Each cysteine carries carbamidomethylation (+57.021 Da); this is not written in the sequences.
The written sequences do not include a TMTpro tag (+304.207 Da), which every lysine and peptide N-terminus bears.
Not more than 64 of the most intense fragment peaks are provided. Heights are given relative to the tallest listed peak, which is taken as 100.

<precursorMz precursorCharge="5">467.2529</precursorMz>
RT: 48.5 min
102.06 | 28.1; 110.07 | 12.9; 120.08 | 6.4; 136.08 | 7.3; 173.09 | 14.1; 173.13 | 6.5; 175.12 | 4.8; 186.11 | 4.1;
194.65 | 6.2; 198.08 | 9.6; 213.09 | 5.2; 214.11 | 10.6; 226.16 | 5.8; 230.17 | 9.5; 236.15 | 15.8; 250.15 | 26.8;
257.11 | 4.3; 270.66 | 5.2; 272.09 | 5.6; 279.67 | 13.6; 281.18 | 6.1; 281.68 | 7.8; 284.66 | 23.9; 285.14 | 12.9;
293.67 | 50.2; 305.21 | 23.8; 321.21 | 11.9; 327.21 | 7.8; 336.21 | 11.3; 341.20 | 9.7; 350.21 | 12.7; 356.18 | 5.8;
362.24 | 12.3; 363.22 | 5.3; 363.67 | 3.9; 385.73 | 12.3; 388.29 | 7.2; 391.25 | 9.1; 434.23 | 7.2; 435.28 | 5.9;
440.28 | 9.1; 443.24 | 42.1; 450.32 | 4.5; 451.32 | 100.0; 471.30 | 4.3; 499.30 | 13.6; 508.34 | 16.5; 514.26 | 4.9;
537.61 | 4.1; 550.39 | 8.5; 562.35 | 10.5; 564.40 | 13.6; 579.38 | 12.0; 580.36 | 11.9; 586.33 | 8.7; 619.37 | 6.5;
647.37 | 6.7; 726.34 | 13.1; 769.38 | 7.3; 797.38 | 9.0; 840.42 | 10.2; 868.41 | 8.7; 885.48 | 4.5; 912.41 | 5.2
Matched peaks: imm(E) at 102.06, imm(H) at 110.07, DP internal at 213.09, y1^2+ at 226.16, b2^2+ at 250.15, y2-H2O^2+ at 281.68, b3-H2O^2+ at 284.66, b3^2+ at 293.67, intact tag at 305.21, b4-H2O^2+ at 341.20, b4^2+ at 350.21, b1 at 362.24, b5^2+ at 385.73, b6^2+ at 443.24, y1 at 451.32, a2 at 471.30, b2 at 499.30, DELR internal at 514.26, b12^3+ at 537.61, y2-H2O at 562.35, y2 at 580.36, b3 at 586.33, PDELRD internal at 726.34, b6 at 885.48
Likeliest peptide: GHSLADPDELRDAAEK
Probability: 0.99
Elemental formula: C87[13C]14H164N24[15N]4O34
Monoisotopic mass: 2331.2316 Da
Bonds covered: 9 of 15
Neutral mass: 2331.228 Da

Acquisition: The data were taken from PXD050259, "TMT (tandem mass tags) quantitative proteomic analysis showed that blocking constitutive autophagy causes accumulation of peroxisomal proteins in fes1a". Sample species: Arabidopsis thaliana. Sample details: material: seedlings; medium: MS solid medium. Protease: trypsin. Instrument: Q Exactive HF; fragmentation: HCD.